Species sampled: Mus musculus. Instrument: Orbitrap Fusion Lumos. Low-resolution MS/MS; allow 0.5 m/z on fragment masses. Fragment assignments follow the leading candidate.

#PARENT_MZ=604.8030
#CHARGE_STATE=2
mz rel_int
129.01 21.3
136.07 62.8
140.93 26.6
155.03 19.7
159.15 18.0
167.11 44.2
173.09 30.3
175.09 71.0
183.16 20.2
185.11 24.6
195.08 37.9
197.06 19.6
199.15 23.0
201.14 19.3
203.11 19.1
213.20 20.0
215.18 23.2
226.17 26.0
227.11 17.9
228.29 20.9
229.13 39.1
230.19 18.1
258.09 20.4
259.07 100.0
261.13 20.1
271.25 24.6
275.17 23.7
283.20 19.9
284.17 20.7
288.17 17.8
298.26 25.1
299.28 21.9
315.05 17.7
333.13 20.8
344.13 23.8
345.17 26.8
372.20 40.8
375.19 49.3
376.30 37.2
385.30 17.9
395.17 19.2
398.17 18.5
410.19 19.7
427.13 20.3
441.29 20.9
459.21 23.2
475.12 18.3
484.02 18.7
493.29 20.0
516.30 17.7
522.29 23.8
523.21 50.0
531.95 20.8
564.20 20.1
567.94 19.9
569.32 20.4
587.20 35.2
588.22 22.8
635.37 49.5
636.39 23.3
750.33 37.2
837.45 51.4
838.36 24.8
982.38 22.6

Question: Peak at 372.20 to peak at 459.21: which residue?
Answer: Between the peaks lies a gap of 87.01, matching serine (S), for which the residue mass is 87.03.

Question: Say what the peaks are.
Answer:
175.09: y1
259.07: b2
344.13: a3
372.20: b3
375.19: y3
459.21: b4
522.29: y4
635.37: y5
636.39: y5 isotope
750.33: y6
837.45: y7
838.36: y7 isotope

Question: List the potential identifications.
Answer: (pyro)-QM(ox)LSDLFTVR (high, 99%)

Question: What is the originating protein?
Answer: Protein DOP1B (Dop1b, Q3UHQ6), residues 692 to 701.

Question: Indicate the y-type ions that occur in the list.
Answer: y1, y3, y4, y5, y6 and y7.

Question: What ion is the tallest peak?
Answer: You are looking at b2 at m/z 259.07, which corresponds to the first 2 residues (QM), charge 1+.